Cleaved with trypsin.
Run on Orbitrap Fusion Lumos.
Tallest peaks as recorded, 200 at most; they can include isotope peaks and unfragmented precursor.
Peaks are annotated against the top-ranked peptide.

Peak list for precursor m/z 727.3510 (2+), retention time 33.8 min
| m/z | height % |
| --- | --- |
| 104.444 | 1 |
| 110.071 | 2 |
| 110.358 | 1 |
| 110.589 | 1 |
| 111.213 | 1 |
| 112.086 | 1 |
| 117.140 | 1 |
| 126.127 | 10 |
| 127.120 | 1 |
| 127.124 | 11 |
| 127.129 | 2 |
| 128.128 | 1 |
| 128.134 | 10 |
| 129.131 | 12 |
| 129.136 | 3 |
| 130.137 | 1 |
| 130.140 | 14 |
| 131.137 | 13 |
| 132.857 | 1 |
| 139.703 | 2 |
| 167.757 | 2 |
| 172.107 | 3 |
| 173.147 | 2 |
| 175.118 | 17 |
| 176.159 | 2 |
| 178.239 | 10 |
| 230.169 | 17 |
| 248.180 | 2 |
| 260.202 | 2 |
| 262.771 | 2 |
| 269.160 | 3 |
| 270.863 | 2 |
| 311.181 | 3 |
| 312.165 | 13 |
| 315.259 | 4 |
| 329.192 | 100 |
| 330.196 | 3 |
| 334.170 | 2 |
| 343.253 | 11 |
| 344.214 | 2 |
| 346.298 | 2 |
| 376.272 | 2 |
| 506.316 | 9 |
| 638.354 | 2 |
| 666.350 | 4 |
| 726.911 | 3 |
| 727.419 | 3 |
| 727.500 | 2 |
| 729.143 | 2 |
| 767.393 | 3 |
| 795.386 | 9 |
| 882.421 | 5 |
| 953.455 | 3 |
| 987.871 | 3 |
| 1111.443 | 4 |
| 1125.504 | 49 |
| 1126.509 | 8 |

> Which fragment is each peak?
175.118 → y1+
329.192 → y3+
1111.443 → y10+
343.253 → b1+
506.316 → b2+
666.350 → b3+
795.386 → b4+
882.421 → b5+
953.455 → b6+
1125.504 → b8+
311.181 → y3-H2O+
312.165 → y3-NH3+
315.259 → a1+
638.354 → a3+
767.393 → a4+
112.086 → immonium R-NH3
230.169 → intact tag
126.127 → reporter ion
127.120 → reporter ion
127.124 → reporter ion
127.129 → reporter ion
128.128 → reporter ion
128.134 → reporter ion
129.131 → reporter ion
129.136 → reporter ion
130.137 → reporter ion
130.140 → reporter ion
131.137 → reporter ion
330.196 → y3+ iso1
1126.509 → b8+ iso1

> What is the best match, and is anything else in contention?
[+229.1629]-LYC[+57.0215]ESAGDPGR
Conf.: 99%
Could also be: nothing close

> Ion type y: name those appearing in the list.
y1, y3 and y10.

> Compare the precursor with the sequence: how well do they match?
The error is +0.3 ppm relative to the theoretical m/z of 727.3508.

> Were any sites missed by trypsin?
None.